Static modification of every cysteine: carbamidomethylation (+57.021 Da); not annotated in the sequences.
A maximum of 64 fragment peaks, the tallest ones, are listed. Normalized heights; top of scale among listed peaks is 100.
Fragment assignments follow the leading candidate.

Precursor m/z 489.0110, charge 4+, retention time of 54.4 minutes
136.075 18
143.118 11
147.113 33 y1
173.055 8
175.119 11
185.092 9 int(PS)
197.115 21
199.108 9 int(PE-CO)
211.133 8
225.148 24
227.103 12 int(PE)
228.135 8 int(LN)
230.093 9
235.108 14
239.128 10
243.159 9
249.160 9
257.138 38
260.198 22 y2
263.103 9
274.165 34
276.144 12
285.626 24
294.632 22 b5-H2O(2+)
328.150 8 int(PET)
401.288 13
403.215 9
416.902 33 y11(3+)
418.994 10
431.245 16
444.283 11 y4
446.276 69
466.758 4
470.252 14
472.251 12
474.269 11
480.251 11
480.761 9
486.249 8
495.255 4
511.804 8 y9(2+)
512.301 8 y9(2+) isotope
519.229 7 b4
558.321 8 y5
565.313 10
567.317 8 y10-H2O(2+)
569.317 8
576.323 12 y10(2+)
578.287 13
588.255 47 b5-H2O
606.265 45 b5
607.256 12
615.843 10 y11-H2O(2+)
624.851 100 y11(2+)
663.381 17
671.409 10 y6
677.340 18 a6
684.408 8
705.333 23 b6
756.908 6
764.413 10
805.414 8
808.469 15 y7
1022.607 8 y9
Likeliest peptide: RTCTSVPETLHLNPSLK, 99%
Modifications: only the fixed ones | Formula: C83H141N25O27S | Theoretical neutral mass: 1952.0149 Da | Share of listed intensity explained: 47% | Bonds covered: 11 of 16 | Organism: Homo sapiens | Measured neutral mass: 1952.015 Da | Residues whose order the peaks leave open: R1-T4, T9-L10, P14-S15

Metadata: Organism of origin: Homo sapiens. Recorded for this sample: strain: U2OS; treatment: untreated; time: 0 h; extract: His10-SUMO-2 conjugate purification (denaturing). The digesting enzyme was trypsin. Fragment ions were generated by HCD.